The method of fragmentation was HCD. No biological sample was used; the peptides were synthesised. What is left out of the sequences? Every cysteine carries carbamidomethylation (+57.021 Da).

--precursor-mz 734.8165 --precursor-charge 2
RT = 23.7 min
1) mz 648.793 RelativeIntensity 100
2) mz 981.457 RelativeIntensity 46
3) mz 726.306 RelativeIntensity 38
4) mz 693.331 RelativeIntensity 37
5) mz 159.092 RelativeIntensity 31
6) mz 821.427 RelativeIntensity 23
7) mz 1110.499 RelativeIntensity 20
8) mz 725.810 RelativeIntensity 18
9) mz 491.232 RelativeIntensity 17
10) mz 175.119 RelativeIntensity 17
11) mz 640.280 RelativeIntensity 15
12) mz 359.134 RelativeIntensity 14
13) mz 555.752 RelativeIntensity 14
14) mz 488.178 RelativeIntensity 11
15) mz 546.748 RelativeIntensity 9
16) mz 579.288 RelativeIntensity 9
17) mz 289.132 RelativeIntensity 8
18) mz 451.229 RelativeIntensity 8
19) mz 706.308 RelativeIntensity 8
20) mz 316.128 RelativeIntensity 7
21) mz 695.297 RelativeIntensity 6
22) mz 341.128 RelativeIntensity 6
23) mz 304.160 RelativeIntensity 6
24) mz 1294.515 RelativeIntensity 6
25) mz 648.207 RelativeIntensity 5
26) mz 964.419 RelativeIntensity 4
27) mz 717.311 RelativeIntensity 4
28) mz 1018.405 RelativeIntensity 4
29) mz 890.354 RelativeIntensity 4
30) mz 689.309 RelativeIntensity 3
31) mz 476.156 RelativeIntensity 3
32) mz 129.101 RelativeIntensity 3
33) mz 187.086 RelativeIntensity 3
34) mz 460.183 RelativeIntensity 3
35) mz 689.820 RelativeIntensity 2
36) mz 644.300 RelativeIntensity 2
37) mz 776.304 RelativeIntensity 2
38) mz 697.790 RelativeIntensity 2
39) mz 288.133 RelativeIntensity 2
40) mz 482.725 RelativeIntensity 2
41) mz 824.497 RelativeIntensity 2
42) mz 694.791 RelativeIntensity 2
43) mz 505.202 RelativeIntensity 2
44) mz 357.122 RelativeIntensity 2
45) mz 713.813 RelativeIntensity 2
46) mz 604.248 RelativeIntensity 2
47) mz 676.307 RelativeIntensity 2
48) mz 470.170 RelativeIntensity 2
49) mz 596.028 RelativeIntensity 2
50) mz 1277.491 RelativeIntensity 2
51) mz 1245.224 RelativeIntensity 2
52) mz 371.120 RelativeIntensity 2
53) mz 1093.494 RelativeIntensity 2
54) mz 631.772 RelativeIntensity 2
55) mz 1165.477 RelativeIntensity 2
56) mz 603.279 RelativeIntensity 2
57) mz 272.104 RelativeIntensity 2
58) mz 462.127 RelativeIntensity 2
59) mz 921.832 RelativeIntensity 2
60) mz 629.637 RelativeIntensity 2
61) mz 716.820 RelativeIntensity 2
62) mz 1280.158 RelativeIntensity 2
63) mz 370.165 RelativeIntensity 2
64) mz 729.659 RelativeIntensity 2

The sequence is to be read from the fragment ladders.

For precursor m/z 734.8165 and charge 2+: neutral mass 1467.618 Da.

The y series goes from the C-terminus, and its starting value is water plus a proton (19.018):
y1 175.119: +156.101 = R
y2 304.160: +129.041 = E
y3 451.229: +147.069 = F
y4 579.288: +128.059 = Q
y5 693.331: +114.043 = N
y6 821.427: +128.096 = K
y7 981.457: +160.030 = C(+57.02)
y8 1110.499: +129.042 = E
Gap from the last y ion to MH+: 358.13 = a gap, left open

In the b series, reading runs from the N-terminus and begins at a proton (1.007):
b ion 359.134: +358.127 = a gap, left open
b ion 488.178: +129.044 = E
b ion 648.207: +160.029 = C(+57.02)
b ion 776.304: +128.097 = K
b ion 890.354: +114.050 = N
b ion 1018.405: +128.051 = Q
b ion 1165.477: +147.072 = F
b ion 1294.515: +129.038 = E
MH+ less water exceeds the last b ion by 156.10, corresponding to R

Together the steps give (358.127 Da)ECKNQFER, with each open stretch written as its mass.

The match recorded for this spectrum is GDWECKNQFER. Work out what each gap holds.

GDW accounts for the 358.127 gap (calc. 358.128).
The peptide's calculated mass is 1467.620 Da.

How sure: 0.99
Assignments:
mz,ion
648.79,y(9)++
981.46,y(7)
726.31,precursor-NH3++
693.33,y(5)
159.09,Imm-W
821.43,y(6)
1110.50,y(8)
725.81,precursor-H2O++
491.23,y(7)++
175.12,y(1)
640.28,y(9)-NH3++
359.13,b(3)
555.75,y(8)++
488.18,b(4)
546.75,y(8)-H2O++
579.29,y(4)
289.13,int(CK)
451.23,y(3)
706.31,y(10)++
316.13,int(WE)
341.13,b(3)-H2O
304.16,y(2)
1294.52,b(10)
648.21,b(5)
1018.41,b(8)
890.35,b(7)
476.16,int(WEC)
460.18,a(4)
776.30,b(6)
697.79,y(10)-NH3++
288.13,int(WE-CO)
676.31,y(5)-NH3
470.17,b(4)-H2O
1277.49,b(10)-NH3
1165.48,b(9)